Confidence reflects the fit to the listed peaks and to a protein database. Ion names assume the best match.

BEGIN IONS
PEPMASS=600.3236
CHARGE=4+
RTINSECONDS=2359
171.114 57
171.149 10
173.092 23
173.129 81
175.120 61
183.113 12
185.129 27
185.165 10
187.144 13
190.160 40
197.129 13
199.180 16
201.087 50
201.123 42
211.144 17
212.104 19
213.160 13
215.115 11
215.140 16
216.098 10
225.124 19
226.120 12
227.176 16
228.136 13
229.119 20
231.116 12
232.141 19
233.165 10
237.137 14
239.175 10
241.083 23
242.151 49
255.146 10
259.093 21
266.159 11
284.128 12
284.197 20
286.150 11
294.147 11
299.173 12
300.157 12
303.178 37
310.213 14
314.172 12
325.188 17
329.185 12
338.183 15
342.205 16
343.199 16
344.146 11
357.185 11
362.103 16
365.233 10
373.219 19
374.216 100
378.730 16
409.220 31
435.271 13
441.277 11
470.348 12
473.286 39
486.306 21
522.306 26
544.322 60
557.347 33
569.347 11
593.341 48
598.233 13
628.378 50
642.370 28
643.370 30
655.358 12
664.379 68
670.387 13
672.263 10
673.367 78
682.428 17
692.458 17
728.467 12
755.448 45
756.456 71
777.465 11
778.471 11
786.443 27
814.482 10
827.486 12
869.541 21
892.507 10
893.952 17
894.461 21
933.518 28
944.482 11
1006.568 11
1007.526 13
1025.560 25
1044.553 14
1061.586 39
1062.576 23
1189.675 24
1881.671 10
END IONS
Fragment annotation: 175.12 y1, 232.14 y2, 303.18 y3, 374.22 y4, 473.29 y5, 544.32 y6, 673.37 y7, 786.44 y8, 933.52 y9, 1061.59 y10, 1189.68 y11, 893.95 y16²⁺, 171.11 b2, 284.20 b3, 215.12 y2-NH3, 286.15 y3-NH3, 357.19 y4-NH3, 655.36 y7-H2O, 1044.55 y10-NH3, 242.15 internal AVA, 299.17 internal VAAG, 300.16 internal EAV, 314.17 internal IEA, 325.19 internal LQT-H2O, 343.20 internal LQT, 362.10 internal MDD, 365.23 internal VHK, 894.46 y16²⁺ iso1
Putative peptide: GLLQTVMDDVHKQFIEAVAAGR, near certain, 99%
Formula: C105H172N30O32S | Calculated monoisotopic mass: 2397.2475 Da | Matched intensity: 36% | Cleavages seen: 14 of 21 | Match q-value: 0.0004 | Source protein: Putative Peptidase S49, signal peptide peptidase SppA (NITMOv2_0360, A0A0K2G741) | Observed mass: 2397.265 Da | Order taken from the database: G1-L2, Q4-V6, M7-H11
Probable co-eluting peptide: SGAIDLIVVDSVAALTPR, charge 3, m/z 599.68; its peaks: 216.10 b3, 329.19 b4, 373.22 y3, 486.31 y4, 628.38 y6, 814.48 y8

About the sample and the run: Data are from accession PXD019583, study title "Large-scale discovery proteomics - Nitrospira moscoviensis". The sample under study is from Nitrospira moscoviensis. Sample details: strain: M-1; genome: NZ_CP011801.1; material: cells; medium: NOB mineral salts medium with nitrite; setting: membrane bioreactor, steady state; extract: membrane protein fraction (DDM solubilised). The digest was prepared with trypsin. The peptides were measured on Q Exactive.